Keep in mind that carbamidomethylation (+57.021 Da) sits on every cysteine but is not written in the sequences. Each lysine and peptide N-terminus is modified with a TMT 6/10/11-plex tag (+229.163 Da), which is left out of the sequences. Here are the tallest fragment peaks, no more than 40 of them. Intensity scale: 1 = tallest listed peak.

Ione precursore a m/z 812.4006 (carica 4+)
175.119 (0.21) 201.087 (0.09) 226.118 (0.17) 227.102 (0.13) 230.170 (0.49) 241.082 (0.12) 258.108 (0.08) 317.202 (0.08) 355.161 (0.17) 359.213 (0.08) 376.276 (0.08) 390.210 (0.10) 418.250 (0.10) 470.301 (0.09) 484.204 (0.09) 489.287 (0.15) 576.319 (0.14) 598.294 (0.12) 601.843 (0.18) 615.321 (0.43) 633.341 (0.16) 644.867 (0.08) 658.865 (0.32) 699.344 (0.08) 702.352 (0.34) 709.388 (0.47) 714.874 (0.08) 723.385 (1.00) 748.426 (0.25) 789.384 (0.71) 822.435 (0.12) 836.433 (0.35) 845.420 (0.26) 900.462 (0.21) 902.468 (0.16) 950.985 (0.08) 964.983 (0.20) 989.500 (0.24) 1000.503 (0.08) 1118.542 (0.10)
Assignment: STASGPDKNEPEQEAEESLSSPQSQR 99%
Mods: only the fixed ones; Chemical formula: C127[13C]8H218N36[15N]2O54; Precursor mass error: +1.3 ppm; Cleavages seen: 21 of 25; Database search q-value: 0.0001
Peaks accounted for:
y1+	175.119
int. EA	201.087
int. PQ	226.118
int. EP	227.102
whole tag	230.170
int. EQ	258.108
b1+	317.202
int. PEQ	355.161
y3+	390.210
b2+	418.250
int. EPEQ	484.204
b3+	489.287
b4+	576.319
y5-NH3+	598.294
b8++	601.843
y5+	615.321
b5+	633.341
b9++	658.865
y6+	702.352
b10-NH3++	714.874
b10++	723.385
y7+	789.384
b12++	836.433
b7+	845.420
b13++	900.462
y8+	902.468
b14++	964.983
y9+	989.500
b15++	1000.503
y10+	1118.542

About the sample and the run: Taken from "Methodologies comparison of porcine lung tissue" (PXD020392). Taxonomy: Sus scrofa domesticus. The study compares lung proteomes of control pigs and pigs that breathed hydrogen sulfide, using this as a test case for MS2, SPS-MS3 and real-time-search MS3 acquisition of TMT-labelled peptides. All conditions are pooled in one TMT 11-plex, so each run holds a mix of control and H2S samples and differs only in acquisition method. Conditions of this sample: material: lung tissue; tmt mix: control and hydrogen sulfide inhalation lung samples; fraction: fraction 4. Digested with trypsin. Fragment spectra were generated by HCD and measured on Orbitrap Fusion Lumos.